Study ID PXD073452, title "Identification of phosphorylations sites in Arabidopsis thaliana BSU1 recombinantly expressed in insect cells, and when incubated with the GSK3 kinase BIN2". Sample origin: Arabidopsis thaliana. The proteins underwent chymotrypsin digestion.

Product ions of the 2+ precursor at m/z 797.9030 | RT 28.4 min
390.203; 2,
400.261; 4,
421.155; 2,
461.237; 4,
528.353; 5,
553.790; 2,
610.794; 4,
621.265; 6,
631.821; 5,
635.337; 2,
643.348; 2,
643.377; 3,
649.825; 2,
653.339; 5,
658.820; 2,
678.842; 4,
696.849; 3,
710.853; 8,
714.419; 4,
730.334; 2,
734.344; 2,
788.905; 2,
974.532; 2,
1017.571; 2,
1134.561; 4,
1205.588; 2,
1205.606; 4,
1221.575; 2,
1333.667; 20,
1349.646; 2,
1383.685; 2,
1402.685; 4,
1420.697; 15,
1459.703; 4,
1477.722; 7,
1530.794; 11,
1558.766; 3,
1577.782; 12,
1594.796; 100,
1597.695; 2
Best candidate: GTKIKDAM[+15.9949]IC[+57.0215]AGASGV (confidence 99%)
Modified residues: oxidation on M8 and carbamidomethylation on C10
Chemical formula: C65H115N19O23S2
Calculated mass: 1593.7855 Da
Share of listed intensity explained: 76%
Backbone bonds with an ion: 12 of 15
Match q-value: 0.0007
Protein match: Chymotrypsinogen A (P00766)
Position in protein: 173-188
Organism: Bos taurus
Measured neutral mass: 1593.791 Da
Specificity: one end was not made by the enzyme
Residues the ladder does not order: G1-I4
Peak annotations:
390.203,y(5)
400.261,b(4)
461.237,y(6)
528.353,b(5)
621.265,y(7)
631.821,b(12)++
643.377,b(6)
658.820,b(13)-NH3++
710.853,b(14)++
714.419,b(7)
734.344,y(8)
788.905,precursor-H2O++
974.532,b(9)
1134.561,b(10)
1205.606,b(11)
1333.667,b(13)
1402.685,b(14)-H2O
1420.697,b(14)
1459.703,b(15)-H2O
1477.722,b(15)
1594.796,precursor